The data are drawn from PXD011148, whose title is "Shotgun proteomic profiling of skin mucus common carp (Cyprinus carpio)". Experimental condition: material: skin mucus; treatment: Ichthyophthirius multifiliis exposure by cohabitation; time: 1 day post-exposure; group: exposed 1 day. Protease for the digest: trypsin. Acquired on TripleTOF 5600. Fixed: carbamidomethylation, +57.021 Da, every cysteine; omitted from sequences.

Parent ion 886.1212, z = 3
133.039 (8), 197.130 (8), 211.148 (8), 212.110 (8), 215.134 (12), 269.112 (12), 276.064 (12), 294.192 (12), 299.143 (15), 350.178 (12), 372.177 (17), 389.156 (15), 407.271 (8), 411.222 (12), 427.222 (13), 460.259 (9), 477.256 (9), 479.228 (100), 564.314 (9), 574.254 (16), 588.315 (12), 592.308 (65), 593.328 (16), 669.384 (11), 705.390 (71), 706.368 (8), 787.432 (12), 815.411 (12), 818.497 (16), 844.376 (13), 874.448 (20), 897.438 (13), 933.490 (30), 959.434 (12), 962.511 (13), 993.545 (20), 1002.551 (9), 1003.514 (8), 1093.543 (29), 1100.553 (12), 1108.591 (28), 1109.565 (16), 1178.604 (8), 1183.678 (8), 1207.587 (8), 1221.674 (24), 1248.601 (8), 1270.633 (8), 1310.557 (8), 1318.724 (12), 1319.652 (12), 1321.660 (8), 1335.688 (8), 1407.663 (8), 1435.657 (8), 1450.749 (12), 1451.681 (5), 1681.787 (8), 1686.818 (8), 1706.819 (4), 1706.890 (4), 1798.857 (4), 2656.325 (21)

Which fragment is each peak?
407.27 = y3; 993.55 = y8; 1108.59 = y9; 1221.67 = y10; 1450.75 = y12; 350.18 = b3; 479.23 = b4; 592.31 = b5; 705.39 = b6; 933.49 = b8; 1093.54 = b9; 1321.66 = b11; 1706.82 = y14-NH3; 564.31 = a5; 276.06 = internal-DC; 372.18 = internal-EEL

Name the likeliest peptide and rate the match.
(ac)-AVHEILLDCLDNLDSEELKLFK (almost certain, 99%)